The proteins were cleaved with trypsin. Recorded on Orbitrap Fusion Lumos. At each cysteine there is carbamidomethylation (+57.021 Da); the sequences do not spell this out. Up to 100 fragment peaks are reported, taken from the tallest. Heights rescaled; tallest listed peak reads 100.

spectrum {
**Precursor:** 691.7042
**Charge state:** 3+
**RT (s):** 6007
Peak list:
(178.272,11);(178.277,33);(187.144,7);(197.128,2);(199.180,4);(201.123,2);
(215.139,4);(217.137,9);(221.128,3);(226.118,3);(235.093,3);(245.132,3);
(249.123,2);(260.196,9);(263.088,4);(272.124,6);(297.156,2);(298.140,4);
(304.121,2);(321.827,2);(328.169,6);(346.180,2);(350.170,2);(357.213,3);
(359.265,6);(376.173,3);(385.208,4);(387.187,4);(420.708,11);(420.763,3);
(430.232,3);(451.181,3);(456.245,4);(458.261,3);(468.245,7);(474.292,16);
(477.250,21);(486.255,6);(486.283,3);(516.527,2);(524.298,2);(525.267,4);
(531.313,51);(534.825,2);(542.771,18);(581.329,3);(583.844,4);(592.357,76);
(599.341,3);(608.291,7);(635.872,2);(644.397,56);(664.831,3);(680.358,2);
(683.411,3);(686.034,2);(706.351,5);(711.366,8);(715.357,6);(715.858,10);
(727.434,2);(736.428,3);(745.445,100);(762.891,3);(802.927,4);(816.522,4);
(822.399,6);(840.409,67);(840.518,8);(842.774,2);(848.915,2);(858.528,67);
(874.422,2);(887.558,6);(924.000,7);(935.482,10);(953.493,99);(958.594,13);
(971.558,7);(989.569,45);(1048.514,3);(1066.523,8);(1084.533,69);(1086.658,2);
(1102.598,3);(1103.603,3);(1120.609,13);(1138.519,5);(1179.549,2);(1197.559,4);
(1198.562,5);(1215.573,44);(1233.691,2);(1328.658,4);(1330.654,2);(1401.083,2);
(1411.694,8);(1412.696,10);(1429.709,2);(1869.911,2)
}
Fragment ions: no assignments
Potential peptides: unknown